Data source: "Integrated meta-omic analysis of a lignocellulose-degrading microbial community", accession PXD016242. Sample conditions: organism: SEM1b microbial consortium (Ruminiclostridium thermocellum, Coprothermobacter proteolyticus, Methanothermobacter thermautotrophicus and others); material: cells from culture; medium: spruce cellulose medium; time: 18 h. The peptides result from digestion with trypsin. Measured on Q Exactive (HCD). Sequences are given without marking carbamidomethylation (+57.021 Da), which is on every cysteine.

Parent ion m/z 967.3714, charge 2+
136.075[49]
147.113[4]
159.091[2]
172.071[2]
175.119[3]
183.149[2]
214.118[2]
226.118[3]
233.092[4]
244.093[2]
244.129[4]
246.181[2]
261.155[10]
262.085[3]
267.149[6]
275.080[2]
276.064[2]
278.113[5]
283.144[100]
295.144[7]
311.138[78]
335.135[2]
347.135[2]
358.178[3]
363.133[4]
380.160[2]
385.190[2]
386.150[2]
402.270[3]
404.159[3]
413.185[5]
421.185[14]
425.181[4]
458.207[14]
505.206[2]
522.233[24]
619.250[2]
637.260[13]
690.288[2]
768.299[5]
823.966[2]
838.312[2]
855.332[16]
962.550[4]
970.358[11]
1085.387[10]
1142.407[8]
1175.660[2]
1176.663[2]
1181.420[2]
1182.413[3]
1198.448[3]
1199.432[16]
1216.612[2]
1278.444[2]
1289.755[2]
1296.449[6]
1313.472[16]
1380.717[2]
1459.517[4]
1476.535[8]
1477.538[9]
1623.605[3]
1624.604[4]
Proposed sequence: YFFYNGGN(deam)DSMDTCNK
ID confidence: 0.99
Lower-ranked matches: nothing close
Modifications: deamidation on N8
Chemical formula: C83H112N20O30S2
Monoisotopic mass: 1932.7295 Da
Error: -0.6 ppm
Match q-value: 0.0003
Neutral mass: 1932.728 Da
Order taken from the database: Y1-F2
Marked peaks: 136.075: imm(Y), 147.113: y1, 172.071: internal NG, 244.129: y2-NH3, 261.155: y2, 262.085: internal TC, 267.149: internal FF-CO, 275.080: internal CN, 278.113: internal YN, 283.144: a2, 295.144: internal FF, 311.138: b2, 335.135: internal YNG, 404.159: y3-NH3, 421.185: y3, 425.181: internal FYN, 458.207: b3, 505.206: y4-NH3, 522.233: y4, 619.250: y5-H2O, 637.260: y5, 768.299: y6, 838.312: y7-NH3, 855.332: y7, 970.358: y8, 1085.387: y9, 1142.407: y10, 1181.420: y11-H2O, 1199.432: y11, 1296.449: y12-NH3, 1313.472: y12, 1459.517: y13-NH3, 1476.535: y13, 1477.538: y13+i, 1623.605: y14, 1624.604: y14+i